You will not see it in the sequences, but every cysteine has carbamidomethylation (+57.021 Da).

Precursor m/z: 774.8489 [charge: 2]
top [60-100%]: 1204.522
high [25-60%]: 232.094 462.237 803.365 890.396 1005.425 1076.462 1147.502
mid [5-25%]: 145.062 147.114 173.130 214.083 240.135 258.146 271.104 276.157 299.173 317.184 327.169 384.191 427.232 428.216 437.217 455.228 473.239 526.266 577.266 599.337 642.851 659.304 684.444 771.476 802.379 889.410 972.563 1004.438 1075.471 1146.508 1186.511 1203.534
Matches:
1. SGSIGAADSPEN(+0.98)WEK (0.99)
Formula: C65H97N17O27
Share of listed intensity explained: 70%
Source protein: Abasic site processing protein HMCES (HMCES, Q96FZ2)
Protein positions: 152-166
Organism: Homo sapiens
Neutral mass: 1547.683 Da
Identified fragments:
1204.522 → y11
1076.462 → y9
1005.425 → y8
232.094 → b3
890.396 → y7
803.365 → y6
462.237 → y3
1147.502 → y10
327.169 → b4-H2O
577.266 → y4
214.083 → b3-H2O
455.228 → b6-H2O
258.146 → y2-H2O
276.157 → y2
384.191 → b5-H2O
659.304 → b8
473.239 → b6
526.266 → b7-H2O
1186.511 → y11-H2O
145.062 → b2
147.114 → y1

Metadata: The material is from Homo sapiens. Proteins were cut into peptides with trypsin. The peptide ions were fragmented by HCD.